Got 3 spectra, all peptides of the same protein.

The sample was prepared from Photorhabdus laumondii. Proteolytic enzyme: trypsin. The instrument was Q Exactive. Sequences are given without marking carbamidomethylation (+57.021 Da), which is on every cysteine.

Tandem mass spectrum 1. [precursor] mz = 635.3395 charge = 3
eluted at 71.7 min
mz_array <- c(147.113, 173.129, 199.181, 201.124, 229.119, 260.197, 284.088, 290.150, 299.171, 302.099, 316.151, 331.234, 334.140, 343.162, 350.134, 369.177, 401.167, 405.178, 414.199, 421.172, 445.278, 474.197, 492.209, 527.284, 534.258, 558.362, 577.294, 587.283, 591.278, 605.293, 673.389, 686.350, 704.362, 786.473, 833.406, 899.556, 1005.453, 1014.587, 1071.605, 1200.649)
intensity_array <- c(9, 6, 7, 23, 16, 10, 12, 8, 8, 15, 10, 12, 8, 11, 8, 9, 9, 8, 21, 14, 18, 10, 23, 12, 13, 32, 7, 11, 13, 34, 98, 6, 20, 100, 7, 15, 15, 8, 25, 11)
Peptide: LSDFAAVEGDIIDLNALK
Estimated probability: 99%
Alternative assignments: none in contention
Identified fragments: y1 = 147.113; a2 = 173.129; b2 = 201.124; int. VE = 229.119; y2 = 260.197; int. EGD-H2O = 284.088; int. FAA = 290.150; int. LNA = 299.171; int. EGD = 302.099; b3 = 316.151; y3 = 331.234; int. DFA = 334.140; int. DLN = 343.162; int. SDF = 350.134; int. VEGD = 401.167; int. DFAA = 405.178; int. DLNA = 414.199; int. SDFA = 421.172; y4 = 445.278; b5 = 534.258; y5 = 558.362; a6 = 577.294; b6-H2O = 587.283; b6 = 605.293; y6 = 673.389; b7-H2O = 686.350; b7 = 704.362; y7 = 786.473; b8 = 833.406; y8 = 899.556; b10 = 1005.453; y9 = 1014.587; y10 = 1071.605; y11 = 1200.649

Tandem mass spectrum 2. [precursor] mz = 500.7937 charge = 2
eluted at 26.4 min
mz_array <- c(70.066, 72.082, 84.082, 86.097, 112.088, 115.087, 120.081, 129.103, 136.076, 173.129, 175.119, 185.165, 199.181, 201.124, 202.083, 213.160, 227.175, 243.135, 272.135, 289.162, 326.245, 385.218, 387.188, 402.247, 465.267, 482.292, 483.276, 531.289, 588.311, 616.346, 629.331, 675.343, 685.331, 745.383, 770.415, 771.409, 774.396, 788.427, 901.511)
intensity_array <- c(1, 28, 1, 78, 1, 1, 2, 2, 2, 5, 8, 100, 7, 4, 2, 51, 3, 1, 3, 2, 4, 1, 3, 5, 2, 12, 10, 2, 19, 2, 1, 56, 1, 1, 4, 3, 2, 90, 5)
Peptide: VILSGEINR
Estimated probability: 99%
Alternative assignments: none in contention
Identified fragments: immonium V = 72.082; immonium L/I = 86.097; immonium R-NH3 = 112.088; int. LS-CO = 173.129; y1 = 175.119; a2 = 185.165; int. IL-CO = 199.181; int. LS = 201.124; b2 = 213.160; int. IL = 227.175; int. EI = 243.135; y2-NH3 = 272.135; y2 = 289.162; b3 = 326.245; y3-NH3 = 385.218; int. LSGE = 387.188; y3 = 402.247; y4 = 531.289; y5 = 588.311; y6 = 675.343; y7-H2O = 770.415; y7-H2O iso1 = 771.409; y7 = 788.427; y8 = 901.511

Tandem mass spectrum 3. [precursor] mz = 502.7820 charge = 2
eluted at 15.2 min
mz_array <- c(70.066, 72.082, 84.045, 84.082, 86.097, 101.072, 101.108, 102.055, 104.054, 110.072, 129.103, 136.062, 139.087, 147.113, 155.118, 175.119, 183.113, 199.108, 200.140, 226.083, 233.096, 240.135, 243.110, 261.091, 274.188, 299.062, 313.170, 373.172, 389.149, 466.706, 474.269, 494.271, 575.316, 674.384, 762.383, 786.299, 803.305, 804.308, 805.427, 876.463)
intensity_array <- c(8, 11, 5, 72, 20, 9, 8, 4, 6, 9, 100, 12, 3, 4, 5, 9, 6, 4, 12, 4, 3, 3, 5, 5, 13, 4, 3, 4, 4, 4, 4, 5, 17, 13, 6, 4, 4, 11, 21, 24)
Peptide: KAMVTAEVR
Estimated probability: 99%
Alternative assignments: none in contention
Identified fragments: immonium V = 72.082; immonium E-H2O = 84.045; immonium K-NH3 = 84.082; a1 = 101.108; immonium E = 102.055; immonium M = 104.054; y1 = 175.119; b2-NH3 = 183.113; b2 = 200.140; y2 = 274.188; b3-H2O = 313.170; y4 = 474.269; precursor-NH3^2+ = 494.271; y5 = 575.316; y6 = 674.384; y7 = 805.427; y8 = 876.463

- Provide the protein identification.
  Large ribosomal subunit protein uL15 (rplO, Q7MYH0).

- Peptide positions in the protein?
  KAMVTAEVR (70-78), LSDFAAVEGDIIDLNALK (79-96), VILSGEINR (110-118).

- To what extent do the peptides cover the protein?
  25% of the sequence (36 out of 144 residues).